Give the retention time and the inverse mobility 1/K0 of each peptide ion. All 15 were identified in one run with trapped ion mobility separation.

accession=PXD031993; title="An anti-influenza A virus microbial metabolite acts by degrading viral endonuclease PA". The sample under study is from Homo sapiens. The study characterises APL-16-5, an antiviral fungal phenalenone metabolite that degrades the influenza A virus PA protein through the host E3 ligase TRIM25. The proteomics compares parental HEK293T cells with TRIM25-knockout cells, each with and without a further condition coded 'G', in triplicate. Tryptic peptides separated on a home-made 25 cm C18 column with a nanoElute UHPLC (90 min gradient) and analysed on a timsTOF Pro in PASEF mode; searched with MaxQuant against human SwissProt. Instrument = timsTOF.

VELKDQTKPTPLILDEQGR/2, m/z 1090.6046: 35.6 min, 1/K0 1.237
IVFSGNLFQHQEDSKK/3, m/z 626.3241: 38.5 min, 1/K0 0.892
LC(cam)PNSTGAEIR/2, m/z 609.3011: 16.3 min, 1/K0 0.909
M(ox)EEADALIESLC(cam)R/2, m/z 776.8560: 58.2 min, 1/K0 1.033
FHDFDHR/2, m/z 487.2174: 8.1 min, 1/K0 0.829
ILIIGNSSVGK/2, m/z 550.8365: 46.0 min, 1/K0 0.910
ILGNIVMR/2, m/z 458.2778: 41.6 min, 1/K0 0.828
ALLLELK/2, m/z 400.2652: 52.8 min, 1/K0 0.801
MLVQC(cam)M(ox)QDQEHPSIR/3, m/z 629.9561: 21.1 min, 1/K0 0.885
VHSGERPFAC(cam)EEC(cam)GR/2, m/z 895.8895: 9.1 min, 1/K0 1.106
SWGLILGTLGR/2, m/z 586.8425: 76.3 min, 1/K0 0.909
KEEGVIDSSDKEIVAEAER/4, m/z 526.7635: 29.6 min, 1/K0 0.840
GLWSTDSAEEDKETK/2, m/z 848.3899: 22.2 min, 1/K0 1.121
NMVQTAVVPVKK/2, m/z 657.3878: 23.4 min, 1/K0 0.963
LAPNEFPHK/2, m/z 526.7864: 16.5 min, 1/K0 0.865